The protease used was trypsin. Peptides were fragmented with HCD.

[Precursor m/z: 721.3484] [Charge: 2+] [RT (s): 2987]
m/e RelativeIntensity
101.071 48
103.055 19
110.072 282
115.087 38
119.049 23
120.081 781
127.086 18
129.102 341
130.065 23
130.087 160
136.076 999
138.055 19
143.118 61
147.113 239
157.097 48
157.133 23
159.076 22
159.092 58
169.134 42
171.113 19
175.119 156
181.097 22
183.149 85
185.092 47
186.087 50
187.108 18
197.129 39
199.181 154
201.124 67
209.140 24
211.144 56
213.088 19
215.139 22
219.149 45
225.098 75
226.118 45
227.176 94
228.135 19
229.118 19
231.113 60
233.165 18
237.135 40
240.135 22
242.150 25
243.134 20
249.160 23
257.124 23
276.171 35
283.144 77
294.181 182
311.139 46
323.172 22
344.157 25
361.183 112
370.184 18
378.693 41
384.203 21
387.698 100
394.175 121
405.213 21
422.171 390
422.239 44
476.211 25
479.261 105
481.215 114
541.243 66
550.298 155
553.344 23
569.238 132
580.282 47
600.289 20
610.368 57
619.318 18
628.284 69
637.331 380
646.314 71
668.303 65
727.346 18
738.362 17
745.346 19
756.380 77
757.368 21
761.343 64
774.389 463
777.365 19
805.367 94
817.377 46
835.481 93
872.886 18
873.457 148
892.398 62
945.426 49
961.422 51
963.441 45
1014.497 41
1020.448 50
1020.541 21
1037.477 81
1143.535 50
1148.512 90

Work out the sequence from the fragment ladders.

Converting the precursor at m/z 721.3484 (2+) to neutral mass gives 1440.682 Da.

Reading the y ions from the C-terminus, with water plus a proton (19.018) as the start:
y1 147.113: +128.095 = K
y2 294.181: +147.068 = F
y3 422.239: +128.058 = Q
y4 479.261: +57.022 = G
y5 550.298: +71.037 = A
y6 637.331: +87.033 = S
y7 774.389: +137.058 = H
y8 873.457: +99.068 = V
From the final y ion to the full peptide (MH+): 568.23 = an unread stretch

b series (read from the N-terminus; start 1.007, a proton):
b(n) 422.171: +421.164 = an unread stretch
b(n) 569.238: +147.067 = F
b(n) 668.303: +99.065 = V
b(n) 805.367: +137.064 = H
b(n) 892.398: +87.031 = S
b(n) 963.441: +71.043 = A
b(n) 1020.448: +57.007 = G
b(n) 1148.512: +128.064 = Q
From the final b ion to the full peptide (MH+, water subtracted): 275.17 = a gap (could be F + K, in either order)

What the steps support is (421.164 Da)FVHSAGQFK; they leave the rest open.

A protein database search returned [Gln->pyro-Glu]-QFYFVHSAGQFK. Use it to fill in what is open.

Gap 421.164 -> [Gln->pyro-Glu]-QFY (421.164)
Whole peptide: calculated 1440.683 Da, measured 1440.682.

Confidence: 99%
Explained peaks: imm. Y = 136.076, imm. F = 120.081, y7 = 774.389, b3 = 422.171, y6 = 637.331, y1-H2O = 129.102, imm. H = 110.072, y1 = 147.113, y2 = 294.181, y1-NH3 = 130.087, y5 = 550.298, y8 = 873.457, b4 = 569.238, a3 = 394.175, y4 = 479.261, y7^2 = 387.698, b6 = 805.367, b10 = 1148.512, y7-H2O = 756.380, internal-FY-CO = 283.144, internal-HS = 225.098, a4 = 541.243, b5 = 668.303, b7 = 892.398, a2 = 231.113, b9 = 1020.448, internal-GQ = 186.087, b8-H2O = 945.426, imm. Q = 101.071, internal-FY = 311.139, b8 = 963.441, y3 = 422.239, y7-H2O^2 = 378.693, internal-VH = 237.135, y2-H2O = 276.171, internal-SAGQ = 344.157, internal-VH-CO = 209.140, internal-AGQ = 257.124, internal-SA = 159.076, internal-FVH = 384.203, y3-NH3 = 405.213, y7-NH3 = 757.368, y6-H2O = 619.318